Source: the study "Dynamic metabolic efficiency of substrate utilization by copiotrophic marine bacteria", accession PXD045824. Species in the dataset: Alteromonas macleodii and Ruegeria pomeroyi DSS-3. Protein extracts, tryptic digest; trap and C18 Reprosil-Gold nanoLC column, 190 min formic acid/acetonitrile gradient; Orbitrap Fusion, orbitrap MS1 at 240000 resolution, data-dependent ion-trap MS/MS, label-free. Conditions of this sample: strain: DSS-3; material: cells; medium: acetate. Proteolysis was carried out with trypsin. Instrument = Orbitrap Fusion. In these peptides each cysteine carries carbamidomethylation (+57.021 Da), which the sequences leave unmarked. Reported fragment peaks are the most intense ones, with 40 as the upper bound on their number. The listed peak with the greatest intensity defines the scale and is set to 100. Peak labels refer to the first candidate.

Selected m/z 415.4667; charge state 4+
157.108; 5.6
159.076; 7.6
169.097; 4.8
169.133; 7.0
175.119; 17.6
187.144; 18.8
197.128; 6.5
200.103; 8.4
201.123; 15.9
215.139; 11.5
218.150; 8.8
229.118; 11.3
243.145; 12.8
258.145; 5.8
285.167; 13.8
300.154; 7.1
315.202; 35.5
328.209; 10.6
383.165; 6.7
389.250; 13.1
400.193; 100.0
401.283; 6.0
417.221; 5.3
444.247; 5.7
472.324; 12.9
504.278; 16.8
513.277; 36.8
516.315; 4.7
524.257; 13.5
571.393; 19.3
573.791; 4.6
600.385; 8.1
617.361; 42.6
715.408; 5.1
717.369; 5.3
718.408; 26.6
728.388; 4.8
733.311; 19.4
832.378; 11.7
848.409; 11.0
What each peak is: 169.097 PA internal; 200.103 AQ internal; 201.123 y2-NH3; 218.150 y2; 229.118 DI internal; 285.167 b2; 315.202 y3; 383.165 b3-NH3; 400.193 b3; 513.277 b4; 524.257 y9++; 573.791 y10++; 717.369 y6; 848.409 y7
Candidate: RQDIVAQMMRDPAK (prob. 99%)
Monoisotopic mass: 1657.8392 Da
Error: -0.9 ppm
Share of listed intensity explained: 47%
Cleavages seen: 8 of 13
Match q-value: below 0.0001
Protein: NADH-quinone oxidoreductase subunit J (nuoJ, Q5LPT2)
Residues: 174-187
Organism: Ruegeria pomeroyi
Probable co-eluting peptide: LTLDTLR (2+, m/z 416.25): 175.119 y1; 215.139 b2; 389.250 y3; 504.278 y4; 617.361 y5; 718.408 y6